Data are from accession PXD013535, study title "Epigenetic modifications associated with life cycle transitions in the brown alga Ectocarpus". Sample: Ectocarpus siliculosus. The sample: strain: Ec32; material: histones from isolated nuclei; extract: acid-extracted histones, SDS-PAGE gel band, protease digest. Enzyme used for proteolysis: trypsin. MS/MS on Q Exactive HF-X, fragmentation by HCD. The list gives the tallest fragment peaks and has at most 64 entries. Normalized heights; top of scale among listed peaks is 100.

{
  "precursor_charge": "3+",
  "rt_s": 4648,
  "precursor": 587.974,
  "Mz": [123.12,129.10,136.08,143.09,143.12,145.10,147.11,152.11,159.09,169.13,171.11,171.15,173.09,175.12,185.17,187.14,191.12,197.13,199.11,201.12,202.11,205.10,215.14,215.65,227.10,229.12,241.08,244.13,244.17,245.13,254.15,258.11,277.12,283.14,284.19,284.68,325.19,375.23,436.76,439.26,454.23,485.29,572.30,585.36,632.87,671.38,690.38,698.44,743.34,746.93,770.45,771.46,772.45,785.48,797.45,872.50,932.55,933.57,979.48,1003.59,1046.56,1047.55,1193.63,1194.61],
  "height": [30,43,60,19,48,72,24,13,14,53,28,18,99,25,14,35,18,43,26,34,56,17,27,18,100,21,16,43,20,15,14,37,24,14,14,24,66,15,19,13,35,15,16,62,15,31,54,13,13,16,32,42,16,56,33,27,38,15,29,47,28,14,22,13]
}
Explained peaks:
- 215.14: b2+
- 671.38: b6+
- 770.45: b7+
- 1046.56: b9+
- 1193.63: b10+
- 227.10: y2-H2O+
- 454.23: y4-H2O+
- 197.13: b2-H2O+
- 187.14: a2+
Top hit: ITNKDVVFEFPVQEP
Confidence in the match: high, 90%
Mods: none
Source protein: 40S ribosomal protein S7 (Esi_0055_0017, D7G463)
Position in protein: 698-712
Protein's organism: Ectocarpus siliculosus
Measured neutral mass: 1760.900 Da
Stretches of unproven order: I1-T2, N3-V6, F8-E9, P11-P15